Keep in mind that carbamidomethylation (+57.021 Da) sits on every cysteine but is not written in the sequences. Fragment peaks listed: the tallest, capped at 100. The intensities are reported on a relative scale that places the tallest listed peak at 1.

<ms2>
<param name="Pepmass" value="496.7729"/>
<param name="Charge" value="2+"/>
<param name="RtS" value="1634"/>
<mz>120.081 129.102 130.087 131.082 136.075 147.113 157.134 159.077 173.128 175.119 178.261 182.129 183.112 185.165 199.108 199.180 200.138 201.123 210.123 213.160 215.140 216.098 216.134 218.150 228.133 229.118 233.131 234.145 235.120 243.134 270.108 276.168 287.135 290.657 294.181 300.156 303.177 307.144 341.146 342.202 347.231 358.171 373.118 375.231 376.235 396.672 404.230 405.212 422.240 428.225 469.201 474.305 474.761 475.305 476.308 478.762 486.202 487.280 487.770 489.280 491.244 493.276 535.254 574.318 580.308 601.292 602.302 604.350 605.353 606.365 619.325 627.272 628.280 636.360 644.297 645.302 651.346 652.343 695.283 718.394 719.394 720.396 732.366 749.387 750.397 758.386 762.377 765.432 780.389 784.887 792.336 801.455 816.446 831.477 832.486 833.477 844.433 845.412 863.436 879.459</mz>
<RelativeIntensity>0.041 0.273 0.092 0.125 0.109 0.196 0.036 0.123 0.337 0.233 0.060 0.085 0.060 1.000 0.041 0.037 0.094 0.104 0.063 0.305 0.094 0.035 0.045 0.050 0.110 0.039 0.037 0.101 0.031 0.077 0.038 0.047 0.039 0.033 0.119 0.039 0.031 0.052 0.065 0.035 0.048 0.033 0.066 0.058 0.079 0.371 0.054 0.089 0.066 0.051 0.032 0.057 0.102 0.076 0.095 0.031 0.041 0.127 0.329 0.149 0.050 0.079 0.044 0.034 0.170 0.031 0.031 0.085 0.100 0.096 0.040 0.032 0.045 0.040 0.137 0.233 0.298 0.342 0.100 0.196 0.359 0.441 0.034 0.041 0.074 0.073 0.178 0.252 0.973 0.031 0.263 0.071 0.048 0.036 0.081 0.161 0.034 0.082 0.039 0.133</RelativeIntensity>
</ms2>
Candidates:
- LVEASAQFK (prob. 99%)
Mods: none
Chemical formula: C45H73N11O14
Share of listed intensity explained: 38%
Bond coverage: 8 of 8
Protein: Solute carrier family 12 member 1 (Slc12a1, P55014)
Measured neutral mass: 991.531 Da
Fragment matches:
m/z 120.081: imm(F)
m/z 129.102: y1-H2O
m/z 130.087: y1-NH3
m/z 147.113: y1
m/z 185.165: a2
m/z 213.160: b2
m/z 287.135: SAQ internal
m/z 290.657: y5^2
m/z 294.181: y2
m/z 300.156: VEA internal
m/z 342.202: b3
m/z 358.171: ASAQ internal
m/z 404.230: y3-H2O
m/z 405.212: y3-NH3
m/z 422.240: y3
m/z 487.770: precursor-H2O^2
m/z 493.276: y4
m/z 580.308: y5
m/z 651.346: y6
m/z 762.377: y7-H2O
m/z 780.389: y7
m/z 879.459: y8

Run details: Biological source: Mus musculus. 80S monosomes isolated; proteins extracted in urea buffer, trypsin digested, desalted on tC18 Sep-Pak; nanoLC (Easy-nLC 1200, PepMap C18 trap and 25 cm analytical column) coupled to Orbitrap Fusion Lumos. Conditions of this sample: material: kidney; time: adult; extract: 80S ribosome (monosome) proteins. enzyme=trypsin. Measured on Orbitrap Fusion Lumos (HCD).